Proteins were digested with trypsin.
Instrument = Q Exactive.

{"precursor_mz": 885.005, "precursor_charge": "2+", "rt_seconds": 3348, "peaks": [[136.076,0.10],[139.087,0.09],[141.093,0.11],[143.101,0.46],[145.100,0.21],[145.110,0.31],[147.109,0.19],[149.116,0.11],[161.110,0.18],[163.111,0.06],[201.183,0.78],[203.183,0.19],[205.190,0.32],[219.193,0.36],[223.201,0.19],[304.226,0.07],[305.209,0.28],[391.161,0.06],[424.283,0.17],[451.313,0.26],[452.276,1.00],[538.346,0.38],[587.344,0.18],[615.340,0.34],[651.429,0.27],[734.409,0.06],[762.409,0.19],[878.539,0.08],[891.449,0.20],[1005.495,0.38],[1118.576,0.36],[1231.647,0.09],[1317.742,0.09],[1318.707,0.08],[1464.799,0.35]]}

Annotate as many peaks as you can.
451.31 -> y1 +K[iTRAQ8plex], 538.35 -> y2 +S, 651.43 -> y3 +L, 1317.74 -> y8, 452.28 -> b1 +[iTRAQ8plex]-F, 615.34 -> b2 +Y, 762.41 -> b3 +F, 891.45 -> b4 +E, 1005.50 -> b5 +N, 1118.58 -> b6 +L, 1231.65 -> b7 +L, 1318.71 -> b8 +S, 424.28 -> a1, 587.34 -> a2, 734.41 -> a3, 391.16 -> internal-FEN, 136.08 -> immonium Y, 305.21 -> whole tag

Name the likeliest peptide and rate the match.
- [iTRAQ8plex]-FYFENLLSK[iTRAQ8plex] 99%

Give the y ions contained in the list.
y1, y2, y3 and y8.

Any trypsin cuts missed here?
No, none.